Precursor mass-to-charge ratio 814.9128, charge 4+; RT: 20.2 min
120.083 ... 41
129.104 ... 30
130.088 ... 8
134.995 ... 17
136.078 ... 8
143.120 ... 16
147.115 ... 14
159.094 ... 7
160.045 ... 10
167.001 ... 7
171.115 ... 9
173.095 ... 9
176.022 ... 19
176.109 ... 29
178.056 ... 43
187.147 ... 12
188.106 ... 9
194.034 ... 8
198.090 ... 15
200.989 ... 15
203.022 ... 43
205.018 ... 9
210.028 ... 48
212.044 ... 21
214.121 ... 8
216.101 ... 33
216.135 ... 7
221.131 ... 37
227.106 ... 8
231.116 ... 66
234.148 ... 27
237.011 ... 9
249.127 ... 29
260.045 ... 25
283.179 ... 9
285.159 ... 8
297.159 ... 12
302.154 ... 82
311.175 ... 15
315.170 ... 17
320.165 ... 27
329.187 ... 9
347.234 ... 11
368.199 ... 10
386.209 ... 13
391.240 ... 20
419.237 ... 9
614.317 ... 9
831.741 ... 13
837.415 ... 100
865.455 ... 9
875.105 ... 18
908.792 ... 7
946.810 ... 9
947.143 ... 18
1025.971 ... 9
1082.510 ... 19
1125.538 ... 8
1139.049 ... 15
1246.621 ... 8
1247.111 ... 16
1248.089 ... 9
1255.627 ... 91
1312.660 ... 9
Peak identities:
m/z 120.083: imm. F
m/z 129.104: y1-H2O
m/z 130.088: y1-NH3
m/z 143.120: internal AV-CO
m/z 147.115: y1
m/z 171.115: internal AV
m/z 173.095: internal TA
m/z 188.106: internal NT-CO
m/z 198.090: internal NT-H2O
m/z 214.121: internal VN
m/z 216.101: internal NT
m/z 216.135: y2-H2O
m/z 221.131: a2
m/z 227.106: internal PE
m/z 231.116: b2-H2O
m/z 234.148: y2
m/z 249.127: b2
m/z 285.159: internal AVN
m/z 297.159: internal VNT-H2O
m/z 302.154: b3-H2O
m/z 311.175: internal NTL-H2O
m/z 315.170: internal VNT
m/z 320.165: b3
m/z 329.187: internal NTL
m/z 347.234: y3
m/z 386.209: internal TAVN
m/z 391.240: a4
m/z 419.237: b4
m/z 614.317: y11²⁺
m/z 837.415: y22³⁺
m/z 865.455: y8
m/z 875.105: y23³⁺
m/z 908.792: y24³⁺
m/z 946.810: y25³⁺
m/z 947.143: y25³⁺+i
m/z 1246.621: y22-H2O²⁺
m/z 1247.111: y22-NH3²⁺
m/z 1255.627: y22²⁺
Peptide call: FTAVNTLPEVENDRLENSPHQC(cam)SSALLSK, highly likely, 90%
PTMs: carbamidomethylation on C22
Molecular formula: C138H222N40O49S
Theoretical neutral mass: 3255.5830 Da
Share of listed intensity explained: 67%
Bond coverage: 11 of 28
From protein: E3 ubiquitin-protein ligase RNF19A (Rnf19a, P50636)
Protein's organism: Mus musculus
Observed mass: 3255.622 Da
Order taken from the database: F1-T2, P8-S18, P19-Q21, C22-L26

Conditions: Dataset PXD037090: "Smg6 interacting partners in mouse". The analysed material came from Mus musculus. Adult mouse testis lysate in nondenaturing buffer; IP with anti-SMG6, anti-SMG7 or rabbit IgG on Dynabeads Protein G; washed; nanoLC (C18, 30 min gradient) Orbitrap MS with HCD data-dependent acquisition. The sample: material: testis lysate; treatment: immunoprecipitation with anti-SMG7. The proteins were cleaved with trypsin. Instrument used: LTQ Orbitrap Elite. Fragmentation used: HCD.